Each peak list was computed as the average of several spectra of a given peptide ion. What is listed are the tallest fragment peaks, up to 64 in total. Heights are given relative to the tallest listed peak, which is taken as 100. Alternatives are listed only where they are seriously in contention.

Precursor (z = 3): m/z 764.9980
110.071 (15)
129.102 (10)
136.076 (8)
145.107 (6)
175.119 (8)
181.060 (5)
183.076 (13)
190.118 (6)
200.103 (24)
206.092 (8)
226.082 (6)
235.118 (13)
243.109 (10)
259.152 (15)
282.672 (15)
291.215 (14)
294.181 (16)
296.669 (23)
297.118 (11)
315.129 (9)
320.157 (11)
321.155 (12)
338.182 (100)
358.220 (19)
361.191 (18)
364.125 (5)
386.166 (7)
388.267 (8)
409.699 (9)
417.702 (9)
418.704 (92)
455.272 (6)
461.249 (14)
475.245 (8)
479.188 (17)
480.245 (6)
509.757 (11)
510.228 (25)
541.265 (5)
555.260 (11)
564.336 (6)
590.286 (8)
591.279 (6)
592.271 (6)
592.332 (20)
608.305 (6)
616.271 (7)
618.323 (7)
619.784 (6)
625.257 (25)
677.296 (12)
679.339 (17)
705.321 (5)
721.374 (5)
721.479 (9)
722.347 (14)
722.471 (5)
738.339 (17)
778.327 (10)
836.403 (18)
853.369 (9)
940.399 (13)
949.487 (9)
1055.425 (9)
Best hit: [+144.1021]-NVPHEDIC[+57.0215]EDSDIDGDYR
Posterior probability: 0.99
Modifications: an iTRAQ 4-plex tag on the N-terminus and carbamidomethylation on C8
Elemental formula: C91[13C]3H141N26[15N]O38S
Monoisotopic mass: 2291.9723 Da
Order not shown by the fragments: G15-D16
Fragment assignments:
y1 175.119
y2 338.182
y4 510.228
y5 625.257
y6 738.339
y7 853.369
y8 940.399
y9 1055.425
b1 259.152
b2 358.220
b3 455.272
b4 592.332
b4(2+) 296.669
b5 721.374
b5(2+) 361.191
b6 836.403
b6(2+) 418.704
b7 949.487
b7(2+) 475.245
b8(2+) 555.260
b9(2+) 619.784
b10(2+) 677.296
b12(2+) 778.327
y2-17 321.155
b6-18(2+) 409.699
a4 564.336
PH internal 235.118
PHED internal 479.188
PHEDI internal 592.271
immonium H 110.071
immonium Y 136.076
whole tag 145.107

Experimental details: Sample species: Plasmodium falciparum. These are HCD spectra.